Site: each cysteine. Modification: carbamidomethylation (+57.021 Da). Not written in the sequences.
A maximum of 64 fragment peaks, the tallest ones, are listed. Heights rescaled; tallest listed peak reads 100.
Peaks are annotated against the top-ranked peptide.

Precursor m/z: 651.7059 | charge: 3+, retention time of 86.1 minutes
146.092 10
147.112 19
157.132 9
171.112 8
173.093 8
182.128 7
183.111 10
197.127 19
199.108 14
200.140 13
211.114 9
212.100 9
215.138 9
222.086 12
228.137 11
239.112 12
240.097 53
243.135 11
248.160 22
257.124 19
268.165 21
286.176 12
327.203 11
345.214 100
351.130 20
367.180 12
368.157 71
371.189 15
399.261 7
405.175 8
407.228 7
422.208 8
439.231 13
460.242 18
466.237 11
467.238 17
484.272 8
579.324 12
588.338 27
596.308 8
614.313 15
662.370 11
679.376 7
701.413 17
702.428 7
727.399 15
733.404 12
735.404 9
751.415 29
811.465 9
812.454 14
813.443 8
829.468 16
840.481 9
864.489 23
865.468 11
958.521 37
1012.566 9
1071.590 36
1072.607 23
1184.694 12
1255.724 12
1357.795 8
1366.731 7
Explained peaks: 345.214 y3; 368.157 b3-NH3; 240.097 b2-NH3; 958.521 y8; 1071.590 y9; 751.415 b7-H2O; 588.338 y5; 864.489 b8-H2O; 248.160 y2; 268.165 int(LTA-H2O); 147.112 y1; 257.124 b2; 197.127 int(LT-H2O); 460.242 y4; 701.413 y6; 829.468 y7; 812.454 y7-NH3; 199.108 int(PT); 286.176 int(LTA); 239.112 b2-H2O; 1255.724 y11; 579.324 b5-H2O; 1184.694 y10; 865.468 b8-NH3; 243.135 int(LE); 466.237 b4-H2O; 327.203 y3-H2O; 840.481 y15-NH3(2+); 215.138 int(LT); 811.465 y7-H2O; 484.272 int(ILEQ); 173.093 int(TA); 171.112 int(PT-CO); 399.261 int(LTAI)
Top candidate: QQQVLTAILEQIKDPTK, 0.99
Modified residues: none
Elemental formula: C86H149N23O28
Calculated monoisotopic mass: 1952.0942 Da
Mass error: +0.8 ppm
Bond coverage: 12 of 16
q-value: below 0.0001
Protein's organism: Streptococcus pneumoniae

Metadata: The material is from Streptococcus pneumoniae TIGR4. Conditions of this sample: strain: TIGR4; material: purified 70S ribosome; genotype: wild type; extract: in-gel trypsin digest, three gel slices. The digesting enzyme was trypsin. Data acquired on Q Exactive HF.